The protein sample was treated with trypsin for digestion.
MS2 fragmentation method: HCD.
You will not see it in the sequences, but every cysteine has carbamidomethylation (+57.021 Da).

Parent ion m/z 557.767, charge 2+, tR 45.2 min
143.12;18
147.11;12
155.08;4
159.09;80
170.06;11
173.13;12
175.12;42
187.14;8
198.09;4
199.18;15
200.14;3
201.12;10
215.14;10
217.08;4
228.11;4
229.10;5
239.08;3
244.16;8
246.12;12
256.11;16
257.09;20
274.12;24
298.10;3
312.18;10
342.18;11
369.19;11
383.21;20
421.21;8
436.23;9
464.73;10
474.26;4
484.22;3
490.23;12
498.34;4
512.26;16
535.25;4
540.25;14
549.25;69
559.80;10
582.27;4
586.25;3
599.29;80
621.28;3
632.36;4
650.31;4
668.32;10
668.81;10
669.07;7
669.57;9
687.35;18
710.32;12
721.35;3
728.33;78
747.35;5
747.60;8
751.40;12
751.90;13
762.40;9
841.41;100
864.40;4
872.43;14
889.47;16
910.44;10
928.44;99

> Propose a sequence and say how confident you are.
* WSLQ(deam)SEAHR - 0.99

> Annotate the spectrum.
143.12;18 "unassigned"
147.11;12 "unassigned"
155.08;4 "unassigned"
159.09;80 "imm. W"
170.06;11 "unassigned"
173.13;12 "internal-SL-CO"
175.12;42 "y1"
187.14;8 "unassigned"
198.09;4 "unassigned"
199.18;15 "unassigned"
200.14;3 "unassigned"
201.12;10 "internal-SL"
215.14;10 "unassigned"
217.08;4 "internal-Q(deam)S"
228.11;4 "unassigned"
229.10;5 "unassigned"
239.08;3 "unassigned"
244.16;8 "unassigned"
246.12;12 "a2"
256.11;16 "b2-H2O"
257.09;20 "unassigned"
274.12;24 "b2"
298.10;3 "unassigned"
312.18;10 "y2"
342.18;11 "unassigned"
369.19;11 "b3-H2O"
383.21;20 "y3"
421.21;8 "y7^2"
436.23;9 "unassigned"
464.73;10 "y8^2"
474.26;4 "unassigned"
484.22;3 "unassigned"
490.23;12 "unassigned"
498.34;4 "unassigned"
512.26;16 "y4"
535.25;4 "unassigned"
540.25;14 "unassigned"
549.25;69 "precursor-NH3^2"
559.80;10 "unassigned"
582.27;4 "y5-NH3"
586.25;3 "unassigned"
599.29;80 "y5"
621.28;3 "unassigned"
632.36;4 "unassigned"
650.31;4 "unassigned"
668.32;10 "unassigned"
668.81;10 "unassigned"
669.07;7 "unassigned"
669.57;9 "unassigned"
687.35;18 "unassigned"
710.32;12 "y6-H2O"
721.35;3 "unassigned"
728.33;78 "y6"
747.35;5 "unassigned"
747.60;8 "unassigned"
751.40;12 "unassigned"
751.90;13 "unassigned"
762.40;9 "unassigned"
841.41;100 "y7"
864.40;4 "unassigned"
872.43;14 "unassigned"
889.47;16 "unassigned"
910.44;10 "y8-H2O"
928.44;99 "y8"

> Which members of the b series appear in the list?
b2.

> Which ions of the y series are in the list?
y1, y2, y3, y4, y5, y6, y7 and y8.

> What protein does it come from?
Fascin (FSCN1, Q16658), residues 101 to 109.

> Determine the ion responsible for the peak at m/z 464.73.
m/z 464.73 is y8^2: the last 8 residues (SLQSEAHR), charge 2+.